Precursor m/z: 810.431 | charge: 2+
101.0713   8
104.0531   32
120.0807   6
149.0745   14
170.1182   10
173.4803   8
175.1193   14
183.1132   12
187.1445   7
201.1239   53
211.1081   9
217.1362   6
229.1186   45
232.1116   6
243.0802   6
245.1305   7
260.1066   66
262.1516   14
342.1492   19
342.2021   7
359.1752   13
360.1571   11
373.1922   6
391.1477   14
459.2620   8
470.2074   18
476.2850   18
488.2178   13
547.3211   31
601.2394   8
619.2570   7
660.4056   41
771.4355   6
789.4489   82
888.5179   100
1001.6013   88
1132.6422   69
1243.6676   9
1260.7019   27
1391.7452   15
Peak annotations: 175.1193 = y1, 262.1516 = y2, 476.2850 = y3, 547.3211 = y4, 660.4056 = y5, 789.4489 = y6, 888.5179 = y7, 1001.6013 = y8, 1132.6422 = y9, 1260.7019 = y10, 1391.7452 = y11, 229.1186 = b2, 360.1571 = b3, 488.2178 = b4, 619.2570 = b5, 459.2620 = y3-NH3, 771.4355 = y6-H2O, 1243.6676 = y10-NH3, 211.1081 = b2-H2O, 342.1492 = b3-H2O, 470.2074 = b4-H2O, 201.1239 = a2, 217.1362 = internal ML-CO, 232.1116 = internal MQ-CO, 245.1305 = internal ML, 260.1066 = internal MQ, 342.2021 = internal LVE, 359.1752 = internal VMQ, 373.1922 = internal QML, 391.1477 = internal MQM, 101.0713 = immonium Q, 104.0531 = immonium M
First choice: EVMQMLVELAK(+86.04)SR (0.90)
Modifications: hydroxyisobutyrylation on K11
Monoisotopic mass: 1618.8422 Da
Cleavages seen: 11 of 12
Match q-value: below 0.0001
Precursor neutral mass: 1618.847 Da
Residues the ladder does not order: E1-V2

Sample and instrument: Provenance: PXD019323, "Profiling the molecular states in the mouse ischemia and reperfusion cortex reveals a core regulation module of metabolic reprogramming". The biological source of the sample is Mus musculus. Digestion protease: trypsin. The spectra come from Q Exactive Plus, and fragmentation was by HCD.